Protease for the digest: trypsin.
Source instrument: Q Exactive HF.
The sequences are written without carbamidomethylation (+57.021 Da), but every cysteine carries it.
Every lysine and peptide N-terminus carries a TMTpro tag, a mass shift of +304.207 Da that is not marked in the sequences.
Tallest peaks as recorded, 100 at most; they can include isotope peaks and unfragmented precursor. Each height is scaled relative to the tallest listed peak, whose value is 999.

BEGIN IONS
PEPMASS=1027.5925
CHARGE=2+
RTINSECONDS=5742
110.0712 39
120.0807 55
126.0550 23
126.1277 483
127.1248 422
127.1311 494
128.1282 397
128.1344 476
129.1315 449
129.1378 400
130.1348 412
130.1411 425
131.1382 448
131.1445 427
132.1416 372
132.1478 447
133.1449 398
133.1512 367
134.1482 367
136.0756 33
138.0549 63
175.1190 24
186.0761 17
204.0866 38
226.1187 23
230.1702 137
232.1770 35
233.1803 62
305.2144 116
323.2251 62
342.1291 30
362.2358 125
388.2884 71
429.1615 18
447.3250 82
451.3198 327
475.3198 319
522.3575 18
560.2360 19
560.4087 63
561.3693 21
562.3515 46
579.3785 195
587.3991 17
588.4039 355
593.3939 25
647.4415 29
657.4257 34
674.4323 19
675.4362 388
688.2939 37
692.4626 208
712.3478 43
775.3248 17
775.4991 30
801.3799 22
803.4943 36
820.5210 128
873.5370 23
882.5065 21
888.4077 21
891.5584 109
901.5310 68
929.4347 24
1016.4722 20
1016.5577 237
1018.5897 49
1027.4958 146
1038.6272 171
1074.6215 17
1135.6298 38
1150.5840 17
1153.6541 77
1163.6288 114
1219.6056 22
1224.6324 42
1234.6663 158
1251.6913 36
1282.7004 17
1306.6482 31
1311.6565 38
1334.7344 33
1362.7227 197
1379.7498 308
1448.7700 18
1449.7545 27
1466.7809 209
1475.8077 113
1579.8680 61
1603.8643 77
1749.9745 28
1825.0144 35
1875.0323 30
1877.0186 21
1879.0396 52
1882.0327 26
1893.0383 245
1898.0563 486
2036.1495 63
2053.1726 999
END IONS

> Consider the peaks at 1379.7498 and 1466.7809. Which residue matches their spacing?
The difference is 87.0311, which corresponds to serine (S), residue mass 87.0320.

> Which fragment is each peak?
* 451.32 = y1 +K
* 579.38 = y2 +Q
* 692.46 = y3 +L
* 820.52 = y4 +Q
* 891.56 = y5 +A
* 1038.63 = y6 +F
* 1153.65 = y7 +D
* 1282.70 = y8 +E
* 1379.75 = y9 +P
* 1466.78 = y10 +S
* 1579.87 = y11 +I
* 362.24 = b1 +G
* 475.32 = b2 +L
* 588.40 = b3 +I
* 675.44 = b4 +S
* 901.53 = b6 +PE
* 1016.56 = b7 +D
* 1163.63 = b8 +F
* 1234.67 = b9 +A
* 1362.72 = b10 +Q
* 1475.81 = b11 +L
* 1603.86 = b12 +Q
* 561.37 = y2-H2O
* 562.35 = y2-NH3
* 803.49 = y4-NH3
* 1448.77 = y10-H2O
* 1449.75 = y10-NH3
* 657.43 = b4-H2O
* 447.33 = a2
* 560.41 = a3
* 647.44 = a4
* 873.54 = a6
* 1135.63 = a8
* 1334.73 = a10
* 1018.59 = p-H2O^2
* 342.13 = int(PED)
* 429.16 = int(SPED)
* 560.24 = int(PEDFA)
* 688.29 = int(PEDFAQ)
* 120.08 = imm. F
* 305.21 = cleaved tag
* 126.13 = reporter ion
* 127.12 = reporter ion
* 127.13 = reporter ion
* 128.13 = reporter ion
* 128.13 = reporter ion
* 129.13 = reporter ion
* 129.14 = reporter ion
* 130.13 = reporter ion
* 130.14 = reporter ion
* 131.14 = reporter ion
* 131.14 = reporter ion
* 132.14 = reporter ion
* 132.15 = reporter ion
* 133.14 = reporter ion
* 133.15 = reporter ion
* 134.15 = reporter ion

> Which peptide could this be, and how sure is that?
GLISPEDFAQLQK [confident, 99%]

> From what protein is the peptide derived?
Diacylglycerol kinase alpha (Dgka, P51556), residues 6 to 18.

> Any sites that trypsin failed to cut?
No site was missed.